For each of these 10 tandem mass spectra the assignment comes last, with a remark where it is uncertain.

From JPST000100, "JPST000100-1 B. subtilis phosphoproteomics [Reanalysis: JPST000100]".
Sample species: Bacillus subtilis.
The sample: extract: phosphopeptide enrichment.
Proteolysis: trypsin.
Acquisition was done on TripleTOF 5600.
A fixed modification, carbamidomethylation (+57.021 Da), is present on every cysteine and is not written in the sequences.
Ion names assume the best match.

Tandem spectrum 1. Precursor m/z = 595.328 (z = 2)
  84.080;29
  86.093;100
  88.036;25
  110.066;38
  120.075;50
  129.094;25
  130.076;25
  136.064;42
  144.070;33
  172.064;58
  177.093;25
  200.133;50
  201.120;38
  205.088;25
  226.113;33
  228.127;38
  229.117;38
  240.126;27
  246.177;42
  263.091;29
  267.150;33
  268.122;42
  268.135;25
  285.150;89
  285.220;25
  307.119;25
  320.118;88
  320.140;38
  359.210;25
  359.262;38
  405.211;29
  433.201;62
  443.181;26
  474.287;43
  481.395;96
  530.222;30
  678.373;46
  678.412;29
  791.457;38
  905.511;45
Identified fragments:
mz,ion
246.18,y2
359.26,y3
474.29,y4
678.37,y6
791.46,y7
905.51,y8
285.15,b3
268.12,b3-NH3
320.12,GFD internal
433.20,IGFD internal
84.08,imm K-NH3
Ranking:
#1 NGINIGFDLVK [very high, 99%]
Matched intensity: 34%
Order not fixed by the main ion series: N1-I3, G6-F7, V10-K11

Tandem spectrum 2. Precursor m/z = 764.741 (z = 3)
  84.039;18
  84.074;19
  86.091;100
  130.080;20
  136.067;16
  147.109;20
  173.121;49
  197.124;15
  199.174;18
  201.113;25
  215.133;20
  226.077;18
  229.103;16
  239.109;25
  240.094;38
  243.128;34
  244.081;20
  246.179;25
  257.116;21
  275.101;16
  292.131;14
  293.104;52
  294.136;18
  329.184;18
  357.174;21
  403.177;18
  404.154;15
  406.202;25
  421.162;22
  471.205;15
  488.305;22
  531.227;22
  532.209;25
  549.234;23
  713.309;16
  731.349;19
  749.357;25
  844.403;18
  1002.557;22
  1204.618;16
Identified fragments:
mz,ion
246.18,y2
488.31,y4
1002.56,y9
1204.62,y11
329.18,b3
749.36,b6
731.35,b6-H2O
Ranking:
#1 SLQQYEILLDSGTNELEIVK [high, 90%]
Matched intensity: 15%
Order not fixed by the main ion series: S1-Q3, Q4-E6, D10-S11, G12-L16, E17-I18, V19-K20

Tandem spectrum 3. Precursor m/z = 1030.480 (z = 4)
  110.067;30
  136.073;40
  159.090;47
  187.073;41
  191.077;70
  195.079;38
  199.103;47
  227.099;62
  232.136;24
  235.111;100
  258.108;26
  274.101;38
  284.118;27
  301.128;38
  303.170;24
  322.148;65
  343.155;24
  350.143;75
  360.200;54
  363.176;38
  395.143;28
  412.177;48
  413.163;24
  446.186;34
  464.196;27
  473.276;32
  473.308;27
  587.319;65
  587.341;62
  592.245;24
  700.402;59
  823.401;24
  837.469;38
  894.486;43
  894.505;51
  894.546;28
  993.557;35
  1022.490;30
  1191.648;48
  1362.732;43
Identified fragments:
mz,ion
232.14,y2
303.17,y3
360.20,y4
473.28,y5
587.32,y6
700.40,y7
837.47,y8
894.49,y9
993.56,y10
350.14,b2
464.20,b3
592.25,b4
446.19,b3-H2O
322.15,a2
258.11,GEA internal
274.10,SGE internal
363.18,PHQ internal
412.18,PEGQ internal
136.07,imm Y
159.09,imm W
Ranking:
#1 YWNQYPHQT[Phospho]LTASGEAVGLPEGQMGNSEVGHLNIGAGR [low, 45%]
#2 YWNQYPHQTLT[Phospho]ASGEAVGLPEGQMGNSEVGHLNIGAGR [very low, 20%]
#3 YWNQYPHQTLTAS[Phospho]GEAVGLPEGQMGNSEVGHLNIGAGR [very low, 15%]
#4 anything else [very low, 20%]
The site of the modification is ambiguous.

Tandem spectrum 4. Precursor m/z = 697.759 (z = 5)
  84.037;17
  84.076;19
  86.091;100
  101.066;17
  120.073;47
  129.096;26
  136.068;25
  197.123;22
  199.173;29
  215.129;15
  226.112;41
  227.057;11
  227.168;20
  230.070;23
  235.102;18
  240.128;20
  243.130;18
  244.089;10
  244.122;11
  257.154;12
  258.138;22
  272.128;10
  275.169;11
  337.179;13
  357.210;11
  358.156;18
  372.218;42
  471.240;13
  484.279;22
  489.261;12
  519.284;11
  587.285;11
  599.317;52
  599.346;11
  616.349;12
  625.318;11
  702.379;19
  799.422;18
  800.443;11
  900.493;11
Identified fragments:
mz,ion
489.26,y4
702.38,y6
799.42,y7
900.49,y8
484.28,b4
599.32,b5
357.21,y3-NH3
Ranking:
#1 DRLVDKFEQAVNDGDQDQIATLLTPVNDNLK [low, 60%]
#2 anything else [low, 40%]

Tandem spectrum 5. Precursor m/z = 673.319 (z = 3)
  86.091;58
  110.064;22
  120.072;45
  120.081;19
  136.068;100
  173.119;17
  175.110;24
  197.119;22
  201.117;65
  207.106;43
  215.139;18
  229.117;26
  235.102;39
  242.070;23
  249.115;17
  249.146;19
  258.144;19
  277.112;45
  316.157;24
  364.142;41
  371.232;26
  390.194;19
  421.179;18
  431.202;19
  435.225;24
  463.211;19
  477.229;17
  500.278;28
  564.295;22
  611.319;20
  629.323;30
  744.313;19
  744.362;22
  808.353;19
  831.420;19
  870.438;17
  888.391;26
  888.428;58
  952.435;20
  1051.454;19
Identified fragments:
mz,ion
808.35,y6
463.21,b4
629.32,y5-CH4SO
435.23,a4
120.08,imm F
Ranking:
#1 VSFEIVDLYGSDEEM[Oxidation]LR [low, 60%]
#2 anything else [low, 40%]

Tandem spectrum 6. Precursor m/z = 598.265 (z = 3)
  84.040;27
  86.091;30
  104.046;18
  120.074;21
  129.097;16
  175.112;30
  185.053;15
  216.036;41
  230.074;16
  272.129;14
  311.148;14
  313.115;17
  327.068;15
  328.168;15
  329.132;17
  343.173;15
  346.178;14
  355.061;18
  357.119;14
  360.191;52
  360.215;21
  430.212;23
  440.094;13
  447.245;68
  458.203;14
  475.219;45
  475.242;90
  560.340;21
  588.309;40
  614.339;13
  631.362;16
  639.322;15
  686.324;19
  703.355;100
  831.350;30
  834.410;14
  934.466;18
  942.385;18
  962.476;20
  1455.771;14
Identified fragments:
mz,ion
475.22,y4
588.31,y5
831.35,y6
328.17,b3
475.24,b4
703.36,b6
343.17,y3-NH3
458.20,y4-NH3
942.39,y7-NH3
311.15,b3-NH3
686.32,b6-NH3
447.25,a4
Ranking:
#1 RGNFIDMQY[Phospho]LDANR [high, 90%]
Matched intensity: 45%
Order not fixed by the main ion series: R1-N3, I5-D6, M7-Q8, D11-R14

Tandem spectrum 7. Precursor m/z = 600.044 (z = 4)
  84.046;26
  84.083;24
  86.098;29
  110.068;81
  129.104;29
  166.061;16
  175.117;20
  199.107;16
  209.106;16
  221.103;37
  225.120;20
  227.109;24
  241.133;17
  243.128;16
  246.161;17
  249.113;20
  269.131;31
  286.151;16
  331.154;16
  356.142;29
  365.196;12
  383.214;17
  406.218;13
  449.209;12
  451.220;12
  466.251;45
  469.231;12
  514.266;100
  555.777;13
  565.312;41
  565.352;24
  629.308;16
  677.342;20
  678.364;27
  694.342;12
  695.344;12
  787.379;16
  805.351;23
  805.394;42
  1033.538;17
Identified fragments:
mz,ion
175.12,y1
383.21,y3
629.31,y5
286.15,b2
514.27,b4
805.39,b6
466.25,y4-CH4SO
1033.54,y9-CH4SO
787.38,b6-H2O
469.23,PEEL internal
84.05,imm E-H2O
86.10,imm L/I
Ranking:
#1 ERLDYQHTEKPEELVM[Oxidation]HAR [high, 90%]
Matched intensity: 36%
Order not fixed by the main ion series: E1-R2, L3-D4, Y5-Q6, H7-L14, V15-M16, H17-A18

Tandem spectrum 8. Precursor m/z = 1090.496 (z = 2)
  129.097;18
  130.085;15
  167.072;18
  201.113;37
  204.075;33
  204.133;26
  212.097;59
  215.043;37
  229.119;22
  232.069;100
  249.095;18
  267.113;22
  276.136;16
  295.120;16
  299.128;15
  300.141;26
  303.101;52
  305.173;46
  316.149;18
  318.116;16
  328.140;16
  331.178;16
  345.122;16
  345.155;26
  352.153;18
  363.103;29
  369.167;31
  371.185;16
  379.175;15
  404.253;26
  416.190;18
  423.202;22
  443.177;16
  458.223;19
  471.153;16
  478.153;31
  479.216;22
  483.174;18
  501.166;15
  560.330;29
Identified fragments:
mz,ion
204.13,y2
404.25,y4
560.33,y6
130.09,y1-NH3
Ranking:
#1 ACAMDISAACAGFMYGVVTGK [low, 60%]
#2 anything else [low, 40%]

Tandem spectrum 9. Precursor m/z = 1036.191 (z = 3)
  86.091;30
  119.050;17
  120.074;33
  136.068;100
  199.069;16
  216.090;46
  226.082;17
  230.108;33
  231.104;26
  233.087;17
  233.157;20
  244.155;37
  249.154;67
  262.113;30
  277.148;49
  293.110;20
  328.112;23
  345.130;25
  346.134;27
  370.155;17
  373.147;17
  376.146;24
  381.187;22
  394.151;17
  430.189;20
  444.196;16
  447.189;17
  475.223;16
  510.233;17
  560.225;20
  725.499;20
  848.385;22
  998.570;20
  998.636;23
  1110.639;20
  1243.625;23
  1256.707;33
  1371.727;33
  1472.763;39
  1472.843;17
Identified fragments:
mz,ion
725.50,y6
1256.71,y11
1371.73,y12
1472.76,y13
1243.63,y22(2+)
475.22,b4-NH3
Ranking:
#1 YLTNEFGGFIYETVTDEESGELIRVPK [low, 60%]
#2 anything else [low, 40%]

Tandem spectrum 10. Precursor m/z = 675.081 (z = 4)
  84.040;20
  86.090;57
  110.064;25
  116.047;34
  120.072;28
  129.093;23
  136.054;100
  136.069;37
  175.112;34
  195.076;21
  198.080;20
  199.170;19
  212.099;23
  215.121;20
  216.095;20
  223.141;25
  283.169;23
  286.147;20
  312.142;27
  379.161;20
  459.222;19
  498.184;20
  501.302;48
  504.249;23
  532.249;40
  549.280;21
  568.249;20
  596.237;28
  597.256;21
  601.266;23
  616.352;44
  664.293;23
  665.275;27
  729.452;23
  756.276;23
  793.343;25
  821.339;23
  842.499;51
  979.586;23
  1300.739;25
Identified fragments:
mz,ion
616.35,y5
842.50,y7
979.59,y8
756.28,b5
286.15,y2-NH3
532.25,b4-CH4SO
498.18,b8-H2O(2+)
Ranking:
#1 M[Oxidation]REYCEAGGTILFSSHLLDVVQR [low, 60%]
#2 anything else [low, 40%]